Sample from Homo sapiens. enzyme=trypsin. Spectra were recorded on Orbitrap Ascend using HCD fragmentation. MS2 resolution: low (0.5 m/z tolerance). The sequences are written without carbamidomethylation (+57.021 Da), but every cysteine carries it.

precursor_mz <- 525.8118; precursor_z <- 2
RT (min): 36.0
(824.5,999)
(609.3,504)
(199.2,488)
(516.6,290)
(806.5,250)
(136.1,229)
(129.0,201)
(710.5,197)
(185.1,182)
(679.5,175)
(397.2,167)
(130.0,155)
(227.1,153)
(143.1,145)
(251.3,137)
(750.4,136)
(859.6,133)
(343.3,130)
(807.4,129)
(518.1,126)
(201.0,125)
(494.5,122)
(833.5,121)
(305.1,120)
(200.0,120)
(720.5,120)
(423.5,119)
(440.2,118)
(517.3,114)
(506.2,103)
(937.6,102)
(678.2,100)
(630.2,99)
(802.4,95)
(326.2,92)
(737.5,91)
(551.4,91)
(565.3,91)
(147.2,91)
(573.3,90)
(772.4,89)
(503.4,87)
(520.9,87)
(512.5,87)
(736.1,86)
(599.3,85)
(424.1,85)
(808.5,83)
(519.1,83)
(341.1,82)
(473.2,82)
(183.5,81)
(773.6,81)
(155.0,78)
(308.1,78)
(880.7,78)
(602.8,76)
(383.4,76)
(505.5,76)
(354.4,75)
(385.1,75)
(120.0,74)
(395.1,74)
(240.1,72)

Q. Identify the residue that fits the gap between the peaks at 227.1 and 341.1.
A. Gap: 114.0 | Match: asparagine (N) | Residue mass: 114.0

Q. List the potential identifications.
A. IINTPEVVR[Label:13C(6)15N(4)]
Estimated confidence: 99%

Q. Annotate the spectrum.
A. 185.1: y1, 199.2: a2, 227.1: b2, 305.1: y5^2, 341.1: b3, 383.4: y3, 609.3: y5, 710.5: y6, 750.4: b7-17, 824.5: y7, 937.6: y8

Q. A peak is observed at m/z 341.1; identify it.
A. m/z 341.1 represents b3, namely the first 3 residues (IIN), charge 1+.

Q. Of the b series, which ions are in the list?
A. b2 and b3.